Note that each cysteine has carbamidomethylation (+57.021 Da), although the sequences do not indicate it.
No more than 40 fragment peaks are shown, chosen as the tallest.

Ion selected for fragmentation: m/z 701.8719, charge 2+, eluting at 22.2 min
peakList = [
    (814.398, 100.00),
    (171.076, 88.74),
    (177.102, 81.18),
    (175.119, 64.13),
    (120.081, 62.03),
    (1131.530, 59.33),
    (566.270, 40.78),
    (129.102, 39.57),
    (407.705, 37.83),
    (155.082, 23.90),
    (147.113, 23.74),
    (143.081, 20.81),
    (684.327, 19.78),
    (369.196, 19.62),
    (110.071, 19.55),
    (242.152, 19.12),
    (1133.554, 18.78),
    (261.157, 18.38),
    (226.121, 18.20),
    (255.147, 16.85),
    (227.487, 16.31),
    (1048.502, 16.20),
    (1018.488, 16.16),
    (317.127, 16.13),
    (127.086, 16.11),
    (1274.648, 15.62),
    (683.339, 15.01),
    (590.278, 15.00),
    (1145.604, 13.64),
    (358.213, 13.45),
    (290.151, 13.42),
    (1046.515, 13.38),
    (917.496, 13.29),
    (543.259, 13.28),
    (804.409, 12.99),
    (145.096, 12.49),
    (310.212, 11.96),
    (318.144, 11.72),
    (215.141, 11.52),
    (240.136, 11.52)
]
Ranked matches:
  KEVELTLAGDEAK (strong)
PTMs: none
Calculated monoisotopic mass: 1401.7351 Da
Error: -4.2 ppm
Explained intensity: 14%
Bonds covered: 6 of 12
From protein: A-kinase anchoring protein 1 (AKAP1, E1BMU6)
Taxon: Bos taurus
Peaks accounted for:
129.102 y1-H2O
147.113 y1
1274.648 y12
590.278 y6
1145.604 y11
917.496 y9
804.409 y8
240.136 b2-H2O

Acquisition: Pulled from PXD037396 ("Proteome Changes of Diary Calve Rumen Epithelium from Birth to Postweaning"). Sample: Bos taurus. Rumen epithelium ground in liquid nitrogen, lysed in urea buffer, reduced, alkylated, acetone precipitated, trypsin digested and C18 desalted. Label-free nanoLC-MS/MS on a C18 column with a Q Exactive HF, data-dependent top-40 HCD. Conditions of this sample: strain: Holstein; material: rumen epithelium. Peptides were generated by digestion with trypsin. Acquisition details: instrument Q Exactive HF, fragmentation HCD.